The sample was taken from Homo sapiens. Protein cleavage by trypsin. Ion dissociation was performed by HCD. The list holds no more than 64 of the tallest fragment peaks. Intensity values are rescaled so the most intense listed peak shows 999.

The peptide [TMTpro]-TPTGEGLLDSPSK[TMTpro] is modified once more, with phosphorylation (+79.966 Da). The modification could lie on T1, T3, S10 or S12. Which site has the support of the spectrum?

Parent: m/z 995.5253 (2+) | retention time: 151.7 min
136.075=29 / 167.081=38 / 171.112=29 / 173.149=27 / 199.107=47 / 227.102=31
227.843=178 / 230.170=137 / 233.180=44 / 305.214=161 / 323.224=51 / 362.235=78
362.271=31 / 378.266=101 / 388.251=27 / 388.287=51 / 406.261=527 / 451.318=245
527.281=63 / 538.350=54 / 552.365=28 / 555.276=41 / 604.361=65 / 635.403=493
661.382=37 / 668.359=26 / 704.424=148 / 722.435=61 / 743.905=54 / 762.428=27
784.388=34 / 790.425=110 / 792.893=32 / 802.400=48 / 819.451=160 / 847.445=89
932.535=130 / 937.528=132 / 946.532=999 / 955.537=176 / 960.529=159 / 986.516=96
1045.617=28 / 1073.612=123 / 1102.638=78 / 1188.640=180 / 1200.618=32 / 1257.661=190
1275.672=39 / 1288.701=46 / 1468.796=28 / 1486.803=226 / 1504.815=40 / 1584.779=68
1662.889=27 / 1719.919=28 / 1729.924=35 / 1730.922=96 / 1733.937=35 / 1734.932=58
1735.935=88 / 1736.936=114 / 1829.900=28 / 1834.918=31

Judged by y(2) at 538.350 and y(3) at 635.403, the fit is to S10 and not to S12. Compatible with b(7) at 960.529, b(8) at 1073.612 and b(9) at 1188.640: S10. Not compatible: T3. There is a fit between b(1) at 406.261, b(7) at 960.529 and b(9) at 1188.640 and S10, and none between b(1) at 406.261, b(7) at 960.529 and b(9) at 1188.640 and T1. It sits on S10: [TMTpro]-TPTGEGLLDS[Phospho]PSK[TMTpro].

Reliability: 0.99
Annotation: 451.32 -> y(1); 538.35 -> y(2); 635.40 -> y(3); 802.40 -> y(4); 1200.62 -> y(8); 1584.78 -> y(12); 792.89 -> y(12)++; 406.26 -> b(1); 604.36 -> b(3); 661.38 -> b(4); 790.43 -> b(5); 847.45 -> b(6); 960.53 -> b(7); 1073.61 -> b(8); 1188.64 -> b(9); 704.42 -> y(4)-H3PO4; 784.39 -> y(4)-H2O; 819.45 -> y(5)-H3PO4; 932.54 -> y(6)-H3PO4; 1045.62 -> y(7)-H3PO4; 1102.64 -> y(8)-H3PO4; 1288.70 -> y(10)-H3PO4; 1486.80 -> y(12)-H3PO4; 743.91 -> y(12)-H3PO4++; 1257.66 -> b(10)-H3PO4; 378.27 -> a(1); 762.43 -> a(5); 946.53 -> precursor-H3PO4++; 986.52 -> precursor-H2O++; 171.11 -> internal GL; 199.11 -> internal PT; 555.28 -> internal PTGEGL; 305.21 -> tag ion